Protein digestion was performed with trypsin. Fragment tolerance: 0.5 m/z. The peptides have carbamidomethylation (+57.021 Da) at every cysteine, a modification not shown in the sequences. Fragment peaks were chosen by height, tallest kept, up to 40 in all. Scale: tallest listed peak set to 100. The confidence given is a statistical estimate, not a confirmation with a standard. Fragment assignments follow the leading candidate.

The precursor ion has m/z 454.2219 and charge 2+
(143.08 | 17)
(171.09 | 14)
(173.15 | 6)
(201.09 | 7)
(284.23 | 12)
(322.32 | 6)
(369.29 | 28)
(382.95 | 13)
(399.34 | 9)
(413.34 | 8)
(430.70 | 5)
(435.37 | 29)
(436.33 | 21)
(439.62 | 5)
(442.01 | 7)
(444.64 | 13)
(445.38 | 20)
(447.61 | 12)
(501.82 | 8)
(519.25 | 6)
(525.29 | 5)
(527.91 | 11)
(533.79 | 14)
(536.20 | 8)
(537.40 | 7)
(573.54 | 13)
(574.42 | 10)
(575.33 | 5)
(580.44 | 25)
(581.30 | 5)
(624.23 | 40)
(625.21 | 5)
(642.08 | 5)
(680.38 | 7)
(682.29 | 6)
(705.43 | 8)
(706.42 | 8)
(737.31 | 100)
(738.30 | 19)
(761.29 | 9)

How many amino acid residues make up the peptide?
Length: 8 residues.

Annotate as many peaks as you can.
624.23: y5
737.31: y6 +L
369.29: y6++
171.09: b2 +GI
284.23: b3 +L
399.34: b4 +D
761.29: b7 +CAM
143.08: a2
445.38: p-H2O++
625.21: y5 isotope
738.30: y6 isotope

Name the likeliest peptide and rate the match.
GILDCAMK - 0.99